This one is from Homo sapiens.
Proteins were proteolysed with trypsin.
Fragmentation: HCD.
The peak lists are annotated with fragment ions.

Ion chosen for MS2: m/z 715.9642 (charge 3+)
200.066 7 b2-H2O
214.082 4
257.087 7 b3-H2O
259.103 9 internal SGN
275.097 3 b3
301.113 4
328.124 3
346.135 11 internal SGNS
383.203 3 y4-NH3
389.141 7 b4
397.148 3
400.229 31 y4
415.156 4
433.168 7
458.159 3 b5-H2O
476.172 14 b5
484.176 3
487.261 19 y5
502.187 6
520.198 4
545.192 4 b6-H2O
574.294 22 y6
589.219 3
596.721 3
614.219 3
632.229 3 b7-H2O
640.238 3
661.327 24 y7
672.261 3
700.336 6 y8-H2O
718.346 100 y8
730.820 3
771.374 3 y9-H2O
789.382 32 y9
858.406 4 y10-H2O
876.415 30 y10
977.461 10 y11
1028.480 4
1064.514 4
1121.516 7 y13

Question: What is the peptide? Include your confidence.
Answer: (carb)-SSGNSSSSGSGSGSTSAGSSSPGAR (99%)

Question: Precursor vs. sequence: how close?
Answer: Since the calculated m/z is 715.9674, the error works out to -4.4 ppm.

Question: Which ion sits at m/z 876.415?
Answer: m/z: 876.415 | Ion: y10 | Description: the last 10 residues (SAGSSSPGAR), charge 1+

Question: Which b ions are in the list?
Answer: b3, b4 and b5.

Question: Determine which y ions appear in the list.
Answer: y4, y5, y6, y7, y8, y9, y10, y11 and y13.